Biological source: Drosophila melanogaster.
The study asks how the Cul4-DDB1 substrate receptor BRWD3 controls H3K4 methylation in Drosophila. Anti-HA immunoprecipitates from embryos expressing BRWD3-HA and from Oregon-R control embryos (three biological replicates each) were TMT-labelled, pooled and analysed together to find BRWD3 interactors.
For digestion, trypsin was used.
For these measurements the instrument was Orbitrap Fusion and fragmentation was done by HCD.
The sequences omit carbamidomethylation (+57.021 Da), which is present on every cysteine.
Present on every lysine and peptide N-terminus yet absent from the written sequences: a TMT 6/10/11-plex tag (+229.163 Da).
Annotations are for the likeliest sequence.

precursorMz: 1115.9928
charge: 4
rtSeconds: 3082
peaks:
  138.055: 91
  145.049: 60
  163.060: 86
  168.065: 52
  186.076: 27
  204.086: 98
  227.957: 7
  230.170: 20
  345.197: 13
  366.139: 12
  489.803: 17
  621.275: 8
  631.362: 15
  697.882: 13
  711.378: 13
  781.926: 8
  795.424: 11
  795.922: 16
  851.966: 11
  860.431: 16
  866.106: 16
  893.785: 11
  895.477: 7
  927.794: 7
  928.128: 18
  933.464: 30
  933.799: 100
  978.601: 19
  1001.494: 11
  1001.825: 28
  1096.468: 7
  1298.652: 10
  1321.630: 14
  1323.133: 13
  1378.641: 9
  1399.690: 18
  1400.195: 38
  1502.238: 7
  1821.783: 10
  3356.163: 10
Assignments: no assignments
Candidates, best first: no confident match